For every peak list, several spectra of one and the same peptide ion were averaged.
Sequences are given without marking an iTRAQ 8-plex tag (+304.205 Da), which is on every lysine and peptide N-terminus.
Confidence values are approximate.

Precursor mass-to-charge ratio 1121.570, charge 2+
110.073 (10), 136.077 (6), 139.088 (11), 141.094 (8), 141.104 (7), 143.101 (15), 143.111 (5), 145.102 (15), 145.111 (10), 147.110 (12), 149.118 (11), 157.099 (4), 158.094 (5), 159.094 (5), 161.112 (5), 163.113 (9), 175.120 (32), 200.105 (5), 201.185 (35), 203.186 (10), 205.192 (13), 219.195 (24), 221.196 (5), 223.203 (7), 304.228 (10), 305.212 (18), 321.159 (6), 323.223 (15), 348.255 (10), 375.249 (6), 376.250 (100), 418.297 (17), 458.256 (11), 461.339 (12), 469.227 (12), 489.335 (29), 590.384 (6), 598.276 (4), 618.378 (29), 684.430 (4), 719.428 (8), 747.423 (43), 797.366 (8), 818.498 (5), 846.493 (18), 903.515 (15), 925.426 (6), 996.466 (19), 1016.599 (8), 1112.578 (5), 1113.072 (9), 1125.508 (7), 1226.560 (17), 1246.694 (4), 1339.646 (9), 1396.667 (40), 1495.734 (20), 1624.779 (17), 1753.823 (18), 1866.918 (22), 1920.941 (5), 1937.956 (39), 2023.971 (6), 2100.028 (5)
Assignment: ALEEVGLTEAQAQEMYR, 0.99
Theoretical neutral mass: 2241.1254 Da; Share of listed intensity explained: 63%; From protein: Respiratory nitrate reductase 1 beta chain (narH, P11349); Protein's organism: Escherichia coli; Stretches of unproven order: A12-Q13, M15-Y16
Fragment ions: immonium Y at 136.077 | VG internal at 157.099 | y1-NH3 at 158.094 | y1 at 175.120 | AQ internal at 200.105 | cleaved tag at 305.212 | y2-NH3 at 321.159 | a1 at 348.255 | b1 at 376.250 | a2 at 461.339 | y3 at 469.227 | b2 at 489.335 | a3 at 590.384 | y4 at 598.276 | b3 at 618.378 | a4 at 719.428 | b4 at 747.423 | y6 at 797.366 | a5 at 818.498 | b5 at 846.493 | b6 at 903.515 | y7 at 925.426 | y8 at 996.466 | b7 at 1016.599 | parent-H2O++ at 1112.578 | parent-NH3++ at 1113.072 | y9 at 1125.508 | y10 at 1226.560 | b9 at 1246.694 | y11 at 1339.646 | y12 at 1396.667 | y13 at 1495.734 | y14 at 1624.779 | y15 at 1753.823 | y16 at 1866.918

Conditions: In terms of species, the sample is from Escherichia coli. Ion dissociation was performed by HCD.